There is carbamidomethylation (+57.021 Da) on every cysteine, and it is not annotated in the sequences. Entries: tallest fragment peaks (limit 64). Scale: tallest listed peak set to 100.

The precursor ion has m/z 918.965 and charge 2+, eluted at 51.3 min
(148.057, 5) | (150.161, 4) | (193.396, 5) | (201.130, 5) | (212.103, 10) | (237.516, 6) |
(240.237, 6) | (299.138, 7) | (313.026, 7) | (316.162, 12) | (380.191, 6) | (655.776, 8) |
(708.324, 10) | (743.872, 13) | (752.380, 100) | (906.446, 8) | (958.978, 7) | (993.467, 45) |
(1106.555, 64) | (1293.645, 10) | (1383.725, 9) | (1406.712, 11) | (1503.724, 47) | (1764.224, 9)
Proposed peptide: FSVPNSVLSLEDSESVK
Confidence: very likely, 90%
Mods: none
Chemical formula: C80H129N19O30
Bond coverage: 5 of 16
Measured neutral mass: 1835.915 Da
Peak labels:
- 906.446: y8
- 993.467: y9
- 1106.555: y10
- 1406.712: y13
- 1503.724: y14
- 752.380: y14(2+)
- 743.872: y14-NH3(2+)
- 316.162: b3-H2O
- 212.103: internal PN

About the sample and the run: organism=Homo sapiens. The protease here was trypsin. Note that fragmentation was by HCD.